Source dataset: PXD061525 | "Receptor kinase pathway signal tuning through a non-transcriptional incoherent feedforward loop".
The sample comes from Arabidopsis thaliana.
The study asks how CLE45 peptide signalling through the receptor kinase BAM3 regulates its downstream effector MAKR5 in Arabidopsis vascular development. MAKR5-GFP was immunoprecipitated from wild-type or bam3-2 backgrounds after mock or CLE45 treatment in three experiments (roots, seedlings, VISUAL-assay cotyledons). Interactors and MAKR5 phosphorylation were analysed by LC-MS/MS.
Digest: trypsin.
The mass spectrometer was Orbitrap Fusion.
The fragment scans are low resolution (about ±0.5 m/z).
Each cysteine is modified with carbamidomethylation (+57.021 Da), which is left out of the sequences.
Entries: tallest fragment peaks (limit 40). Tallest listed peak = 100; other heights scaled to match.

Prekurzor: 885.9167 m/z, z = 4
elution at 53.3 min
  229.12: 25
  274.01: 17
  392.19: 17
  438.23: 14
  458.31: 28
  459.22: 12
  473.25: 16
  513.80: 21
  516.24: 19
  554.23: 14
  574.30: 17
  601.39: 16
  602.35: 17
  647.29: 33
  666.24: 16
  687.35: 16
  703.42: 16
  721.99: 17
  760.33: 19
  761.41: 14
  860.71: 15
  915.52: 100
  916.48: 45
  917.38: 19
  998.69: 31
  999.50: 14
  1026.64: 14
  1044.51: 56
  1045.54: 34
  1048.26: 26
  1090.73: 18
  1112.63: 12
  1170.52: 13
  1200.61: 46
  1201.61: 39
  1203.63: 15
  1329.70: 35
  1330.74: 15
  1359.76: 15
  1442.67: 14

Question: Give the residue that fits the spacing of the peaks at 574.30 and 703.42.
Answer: The residue matching the gap of 129.12 is glutamate (E), residue mass 129.04.

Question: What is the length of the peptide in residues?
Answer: The peptide is 31 residues long.

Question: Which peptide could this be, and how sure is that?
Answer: AAMMELIVDLDDEVM[+15.9949]ENYLEGVEPDEATVKR [very strong, 99%]

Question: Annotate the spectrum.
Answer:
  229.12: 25 unknown
  274.01: 17 b(3)+
  392.19: 17 unknown
  438.23: 14 unknown
  458.31: 28 y(8)++
  459.22: 12 unknown
  473.25: 16 unknown
  513.80: 21 unknown
  516.24: 19 b(5)-H2O+
  554.23: 14 unknown
  574.30: 17 y(5)+
  601.39: 16 unknown
  602.35: 17 unknown
  647.29: 33 b(6)+
  666.24: 16 y(17)+++
  687.35: 16 unknown
  703.42: 16 y(6)+
  721.99: 17 y(13)++
  760.33: 19 b(7)+
  761.41: 14 unknown
  860.71: 15 y(15)++
  915.52: 100 y(8)+
  916.48: 45 y(8)+ 13C
  917.38: 19 unknown
  998.69: 31 y(17)++
  999.50: 14 unknown
  1026.64: 14 unknown
  1044.51: 56 y(9)+
  1045.54: 34 y(9)+ 13C
  1048.26: 26 y(18)++
  1090.73: 18 unknown
  1112.63: 12 y(19)++
  1170.52: 13 y(20)++
  1200.61: 46 y(11)+
  1201.61: 39 y(11)+ 13C
  1203.63: 15 unknown
  1329.70: 35 y(12)+
  1330.74: 15 y(12)+ 13C
  1359.76: 15 unknown
  1442.67: 14 y(13)+

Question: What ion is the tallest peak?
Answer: Assignment for m/z 915.52: y(8)+, i.e. the last 8 residues (PDEATVKR), charge 1+.